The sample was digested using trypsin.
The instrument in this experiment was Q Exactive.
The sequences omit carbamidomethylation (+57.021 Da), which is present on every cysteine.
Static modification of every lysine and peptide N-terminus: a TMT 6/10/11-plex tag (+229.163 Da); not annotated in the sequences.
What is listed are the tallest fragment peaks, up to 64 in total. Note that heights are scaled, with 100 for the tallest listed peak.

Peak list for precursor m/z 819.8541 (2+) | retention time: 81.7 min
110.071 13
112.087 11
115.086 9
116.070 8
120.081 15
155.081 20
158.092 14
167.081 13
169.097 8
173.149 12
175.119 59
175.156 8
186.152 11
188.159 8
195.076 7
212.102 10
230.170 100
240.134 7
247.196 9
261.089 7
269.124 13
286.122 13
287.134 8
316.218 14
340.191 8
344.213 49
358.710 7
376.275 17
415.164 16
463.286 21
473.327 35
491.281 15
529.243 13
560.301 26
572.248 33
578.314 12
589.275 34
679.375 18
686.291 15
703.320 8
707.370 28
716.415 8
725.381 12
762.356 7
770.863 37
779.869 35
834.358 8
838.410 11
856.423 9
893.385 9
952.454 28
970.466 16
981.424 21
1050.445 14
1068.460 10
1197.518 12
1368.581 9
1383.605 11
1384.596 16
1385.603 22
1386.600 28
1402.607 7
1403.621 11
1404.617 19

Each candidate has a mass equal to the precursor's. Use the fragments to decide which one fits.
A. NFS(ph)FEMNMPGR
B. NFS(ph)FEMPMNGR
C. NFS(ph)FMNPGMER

NFS(ph)FMNPGMER, candidate C. Match counts for b and y ions: 5 for A, 5 for B and 7 for C.

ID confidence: very strong
Fragment annotation: imm R-NH3 at 112.087; imm F at 120.081; internal-PG at 155.081; y1-NH3 at 158.092; y1 at 175.119; internal-NP at 212.102; tag ion at 230.170; internal-ME at 261.089; internal-NPG at 269.124; internal-PGM at 286.122; y2-NH3 at 287.134; a1 at 316.218; b1 at 344.213; internal-PGME at 415.164; a2 at 463.286; b2 at 491.281; b3-H3PO4 at 560.301; y5-NH3 at 572.248; y5 at 589.275; y6-NH3 at 686.291; y6 at 703.320; b4-H3PO4 at 707.370; prec-H3PO4++ at 770.863; y7 at 834.358; b5-H3PO4 at 838.410; b6-H3PO4 at 952.454; y8 at 981.424; y10-H3PO4 at 1197.518